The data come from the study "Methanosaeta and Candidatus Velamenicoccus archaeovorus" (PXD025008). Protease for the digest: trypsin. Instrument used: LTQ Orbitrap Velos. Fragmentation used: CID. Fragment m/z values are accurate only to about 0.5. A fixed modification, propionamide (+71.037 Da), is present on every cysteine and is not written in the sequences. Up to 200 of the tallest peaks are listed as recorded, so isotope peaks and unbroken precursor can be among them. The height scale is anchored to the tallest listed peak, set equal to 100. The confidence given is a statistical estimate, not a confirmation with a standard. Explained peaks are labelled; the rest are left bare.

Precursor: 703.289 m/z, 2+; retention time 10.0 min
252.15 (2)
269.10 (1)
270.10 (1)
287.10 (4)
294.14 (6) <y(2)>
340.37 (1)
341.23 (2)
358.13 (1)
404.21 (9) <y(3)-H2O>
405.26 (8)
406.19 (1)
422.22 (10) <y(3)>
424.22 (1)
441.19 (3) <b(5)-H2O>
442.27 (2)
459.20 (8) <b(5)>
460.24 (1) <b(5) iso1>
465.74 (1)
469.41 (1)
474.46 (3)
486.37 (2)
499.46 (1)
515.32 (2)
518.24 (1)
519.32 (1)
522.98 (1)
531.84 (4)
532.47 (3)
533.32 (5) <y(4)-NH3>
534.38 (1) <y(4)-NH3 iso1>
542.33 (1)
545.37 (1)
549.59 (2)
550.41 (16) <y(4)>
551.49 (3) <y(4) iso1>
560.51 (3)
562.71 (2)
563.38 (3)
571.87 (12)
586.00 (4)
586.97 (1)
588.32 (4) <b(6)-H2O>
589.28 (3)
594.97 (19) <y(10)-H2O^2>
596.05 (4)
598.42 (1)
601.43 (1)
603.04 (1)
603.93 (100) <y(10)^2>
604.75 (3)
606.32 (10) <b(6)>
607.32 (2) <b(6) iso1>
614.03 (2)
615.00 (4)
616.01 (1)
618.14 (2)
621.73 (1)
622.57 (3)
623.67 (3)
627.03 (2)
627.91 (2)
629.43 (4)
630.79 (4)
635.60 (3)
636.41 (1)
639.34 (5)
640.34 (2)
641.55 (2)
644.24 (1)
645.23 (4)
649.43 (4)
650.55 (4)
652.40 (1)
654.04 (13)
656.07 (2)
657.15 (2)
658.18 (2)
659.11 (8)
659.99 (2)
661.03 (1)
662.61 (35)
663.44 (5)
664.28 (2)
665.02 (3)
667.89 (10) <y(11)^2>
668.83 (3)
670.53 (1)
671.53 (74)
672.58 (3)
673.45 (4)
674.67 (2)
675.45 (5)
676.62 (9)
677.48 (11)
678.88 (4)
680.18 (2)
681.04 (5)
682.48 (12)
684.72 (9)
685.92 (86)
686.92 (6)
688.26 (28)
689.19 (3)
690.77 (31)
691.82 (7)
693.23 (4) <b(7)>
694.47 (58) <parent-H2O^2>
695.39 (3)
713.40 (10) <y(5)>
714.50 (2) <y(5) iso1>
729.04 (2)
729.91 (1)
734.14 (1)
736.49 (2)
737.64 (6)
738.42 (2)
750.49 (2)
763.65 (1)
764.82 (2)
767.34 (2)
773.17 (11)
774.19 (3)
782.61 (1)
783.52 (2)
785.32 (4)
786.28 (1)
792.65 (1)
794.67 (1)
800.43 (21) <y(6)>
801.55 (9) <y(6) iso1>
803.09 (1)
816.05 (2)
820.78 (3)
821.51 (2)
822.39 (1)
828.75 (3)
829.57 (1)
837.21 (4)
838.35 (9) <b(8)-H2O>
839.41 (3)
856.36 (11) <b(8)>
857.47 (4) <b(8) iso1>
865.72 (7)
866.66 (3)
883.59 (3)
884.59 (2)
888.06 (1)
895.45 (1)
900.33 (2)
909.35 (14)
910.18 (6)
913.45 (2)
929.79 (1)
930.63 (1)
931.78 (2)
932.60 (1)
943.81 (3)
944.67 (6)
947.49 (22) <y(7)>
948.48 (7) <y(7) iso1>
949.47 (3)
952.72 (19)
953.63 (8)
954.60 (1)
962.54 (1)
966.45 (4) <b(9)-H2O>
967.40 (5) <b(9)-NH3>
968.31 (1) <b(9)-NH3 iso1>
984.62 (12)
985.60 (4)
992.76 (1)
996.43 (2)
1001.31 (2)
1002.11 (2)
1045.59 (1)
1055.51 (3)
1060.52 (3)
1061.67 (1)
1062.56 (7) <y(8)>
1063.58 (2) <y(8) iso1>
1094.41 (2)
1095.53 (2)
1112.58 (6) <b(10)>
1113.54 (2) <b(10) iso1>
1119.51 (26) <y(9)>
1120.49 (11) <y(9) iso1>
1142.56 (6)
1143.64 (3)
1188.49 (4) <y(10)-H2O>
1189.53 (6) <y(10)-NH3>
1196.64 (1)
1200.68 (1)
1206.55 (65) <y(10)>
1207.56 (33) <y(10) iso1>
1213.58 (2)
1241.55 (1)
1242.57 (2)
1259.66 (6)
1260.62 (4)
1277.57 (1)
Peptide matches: {"AQSGDM(ox)SYQQM(ox)K": "high"}
Mods: oxidation on M6 and oxidation on M11 | Elemental formula: C55H88N16O23S2 | Calculated monoisotopic mass: 1404.5650 Da | Bond coverage: 10 of 11 | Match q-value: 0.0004 | Measured neutral mass: 1404.563 Da